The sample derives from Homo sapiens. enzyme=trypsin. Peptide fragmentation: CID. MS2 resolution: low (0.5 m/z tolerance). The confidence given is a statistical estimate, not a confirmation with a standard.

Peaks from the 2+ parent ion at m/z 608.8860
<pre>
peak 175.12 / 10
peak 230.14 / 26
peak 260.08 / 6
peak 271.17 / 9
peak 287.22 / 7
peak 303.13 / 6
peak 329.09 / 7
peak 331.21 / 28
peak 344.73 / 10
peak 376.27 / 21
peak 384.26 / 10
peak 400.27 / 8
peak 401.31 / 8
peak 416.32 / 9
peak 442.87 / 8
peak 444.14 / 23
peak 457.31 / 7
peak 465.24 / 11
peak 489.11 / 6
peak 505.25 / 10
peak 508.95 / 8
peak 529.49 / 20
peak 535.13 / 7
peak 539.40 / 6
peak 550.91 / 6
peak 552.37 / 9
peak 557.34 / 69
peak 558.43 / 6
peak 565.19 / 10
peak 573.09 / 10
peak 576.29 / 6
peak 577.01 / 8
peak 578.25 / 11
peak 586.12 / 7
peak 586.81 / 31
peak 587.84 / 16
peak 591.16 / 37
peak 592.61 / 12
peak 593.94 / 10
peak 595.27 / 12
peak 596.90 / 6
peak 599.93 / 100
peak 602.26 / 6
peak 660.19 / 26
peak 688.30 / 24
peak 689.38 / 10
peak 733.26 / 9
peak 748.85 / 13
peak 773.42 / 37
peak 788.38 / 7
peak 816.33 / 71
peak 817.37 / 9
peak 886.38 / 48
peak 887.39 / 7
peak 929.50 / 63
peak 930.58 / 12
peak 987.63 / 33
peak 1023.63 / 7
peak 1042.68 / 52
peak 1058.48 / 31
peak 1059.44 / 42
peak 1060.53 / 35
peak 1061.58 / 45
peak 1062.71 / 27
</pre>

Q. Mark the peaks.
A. {"y1 +R": 175.12, "y3 +LL": 401.31, "y5 +MQ": 660.19, "y6 +I": 773.42, "y7 +L": 886.38, "b1 +[TMT6plex]-T": 331.21, "b2 +L": 444.14, "b3 +I": 557.34, "b4 +M": 688.30, "b5 +Q": 816.33, "b6 +L": 929.50, "b7 +L": 1042.68, "y2-NH3": 271.17, "y3-NH3": 384.26, "b3-H2O": 539.40, "a1": 303.13, "a2": 416.32, "a5": 788.38, "a3 or y4": 529.49, "precursor-H2O++": 599.93, "b3 isotope": 558.43, "b4 isotope": 689.38, "b5 isotope": 817.37, "y7 isotope": 887.39, "b6 isotope": 930.58}

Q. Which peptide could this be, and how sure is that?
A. [TMT6plex]-TLIMQLLR [0.99]

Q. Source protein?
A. 14-3-3 protein eta (YWHAH, Q04917), residues 220 to 227; number of other genes with the same peptide: 6.

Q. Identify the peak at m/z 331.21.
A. The peak at m/z 331.21 comes from b1, that is, the first residue (T), charge 1+.

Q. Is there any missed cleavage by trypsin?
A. None.